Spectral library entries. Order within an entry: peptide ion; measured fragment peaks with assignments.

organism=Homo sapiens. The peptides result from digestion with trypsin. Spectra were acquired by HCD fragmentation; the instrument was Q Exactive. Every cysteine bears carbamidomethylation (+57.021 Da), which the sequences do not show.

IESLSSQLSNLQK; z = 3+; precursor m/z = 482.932
183.113(0.142) = internal-SL-H2O
197.129(0.158)
199.071(0.246) = internal-ES-H2O
199.181(0.309)
200.140(0.127) = internal-NL-CO
201.124(0.415) = internal-SL
202.083(0.746) = internal-SN
215.139(0.515) = a2
216.098(0.142) = internal-SQ
217.082(0.146) = internal-ES
225.124(0.134) = b2-H2O
228.134(0.125) = internal-NL
240.133(0.157)
242.150(0.237) = internal-QL
243.134(0.692) = b2
257.161(0.323) = y2-H2O
258.145(0.601) = y2-NH3
266.151(0.130)
270.145(0.254) = internal-SLS-H2O
275.172(0.397) = y2
288.155(0.142) = internal-SLS
297.157(0.207) = internal-LSN-H2O
312.155(0.663) = b3-H2O
315.167(0.709) = internal-LSN
330.167(0.504) = b3
381.176(0.184)
388.256(0.234) = y3
399.189(0.270)
425.242(0.127) = b4-H2O
426.197(0.134)
428.252(0.137) = internal-LSNL
494.264(0.141) = y9-NH3++
502.299(0.267) = y4
512.272(0.143) = b5-H2O
539.285(0.152)
572.310(0.137) = y5-NH3
589.332(1.000) = y5
702.416(0.502) = y6
737.423(0.230)
813.450(0.202) = y7-NH3
Confidence: confident

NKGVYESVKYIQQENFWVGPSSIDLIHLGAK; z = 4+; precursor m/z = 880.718
209.092(0.279)
226.119(0.273) = b2-NH3
227.103(0.285)
243.145(0.230) = b2
244.166(0.303)
251.151(0.313) = internal-IH
254.114(0.208)
275.173(0.333) = y3
277.154(0.222) = internal-YI
300.166(0.217) = b3
323.209(0.225)
388.257(0.376) = y4
391.244(0.265)
399.235(0.355) = b4
479.264(0.217) = internal-DLIH
485.250(0.307)
525.317(1.000) = y5
544.356(0.350)
566.367(0.425)
592.349(0.214)
638.401(0.371) = y6
691.345(0.260) = b6
751.486(0.308) = y7
851.440(0.222)
860.434(0.206)
866.518(0.617) = y8
877.443(0.440) = b8
890.942(0.195) = b15++
891.451(0.345) = b15++ M+1
920.484(0.270)
956.483(0.194)
964.982(0.329)
979.592(0.246) = y9
1033.570(0.302)
1066.626(0.327) = y10
1153.671(0.354) = y11
1154.643(0.241)
1250.710(0.474) = y12
1307.734(0.873) = y13
1406.800(0.255) = y14
Confidence: confident

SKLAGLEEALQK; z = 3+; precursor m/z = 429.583
185.129(0.207) = internal-LA
187.108(0.143)
197.129(0.107)
201.087(0.157) = internal-EA
216.135(0.227) = b2
225.123(0.140)
239.150(0.170)
240.134(0.298)
241.082(0.151) = internal-EE-H2O
242.150(0.574) = internal-LQ
257.161(0.505) = y2-H2O
258.145(1.000) = y2-NH3
259.092(0.109) = internal-EE
261.157(0.204)
271.688(0.102)
275.172(0.387) = y2
285.157(0.099)
296.161(0.102)
311.208(0.277) = b3-H2O
312.120(0.182) = internal-EEA-H2O
313.188(0.114) = internal-ALQ
327.242(0.119)
330.130(0.163) = internal-EEA
344.195(0.163)
353.219(0.174)
355.234(0.102) = internal-LAGL
370.245(0.191) = y3-H2O
388.257(0.398) = y3
397.209(0.123)
398.241(0.384)
439.269(0.107) = b5-H2O
457.277(0.588) = b5
459.294(0.393) = y4
483.331(0.108)
542.367(0.098) = a6
570.365(0.277) = b6
588.336(0.367) = y5
616.367(0.098)
699.372(0.224) = y6-H2O
717.378(0.246) = y6
Confidence: confident